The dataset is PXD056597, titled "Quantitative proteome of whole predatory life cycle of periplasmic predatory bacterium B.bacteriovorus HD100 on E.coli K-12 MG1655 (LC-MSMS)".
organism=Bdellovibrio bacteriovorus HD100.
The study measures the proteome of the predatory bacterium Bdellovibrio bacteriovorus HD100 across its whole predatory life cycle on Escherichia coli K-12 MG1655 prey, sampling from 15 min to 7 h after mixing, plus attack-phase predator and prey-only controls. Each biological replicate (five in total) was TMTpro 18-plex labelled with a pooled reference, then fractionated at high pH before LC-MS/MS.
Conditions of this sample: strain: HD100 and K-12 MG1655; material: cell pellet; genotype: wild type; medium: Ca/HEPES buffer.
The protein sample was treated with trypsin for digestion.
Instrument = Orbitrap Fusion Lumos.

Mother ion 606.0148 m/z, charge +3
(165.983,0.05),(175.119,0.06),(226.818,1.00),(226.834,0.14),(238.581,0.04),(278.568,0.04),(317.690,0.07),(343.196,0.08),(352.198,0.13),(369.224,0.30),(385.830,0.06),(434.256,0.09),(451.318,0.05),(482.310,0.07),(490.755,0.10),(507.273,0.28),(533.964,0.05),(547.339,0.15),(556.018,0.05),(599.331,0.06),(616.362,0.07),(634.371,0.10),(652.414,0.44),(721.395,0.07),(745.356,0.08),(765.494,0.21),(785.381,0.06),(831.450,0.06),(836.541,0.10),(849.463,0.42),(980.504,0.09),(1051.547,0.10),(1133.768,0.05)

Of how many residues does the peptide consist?
Length: 14 residues.

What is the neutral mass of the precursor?
It comes to 1815.023 Da, via (m/z − 1.00728) × 3.

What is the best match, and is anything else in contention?
* (tmtpro)-ELSSQMAIGLLPPR: 0.99

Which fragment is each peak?
652.414: y6
849.463: b5
369.224: y3
765.494: y7
547.339: b2
352.198: y3-NH3
836.541: y8
1051.547: b7
634.371: b3
434.256: b1
980.504: b6
616.362: b3-H2O
721.395: b4
482.310: y4
175.119: y1
831.450: b5-H2O

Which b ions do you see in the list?
b1, b2, b3, b4, b5, b6 and b7.

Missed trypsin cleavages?
Missed sites: 0.

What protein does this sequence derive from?
diguanylate cyclase (Bd3125, Q6MIM9), residues 242 to 255.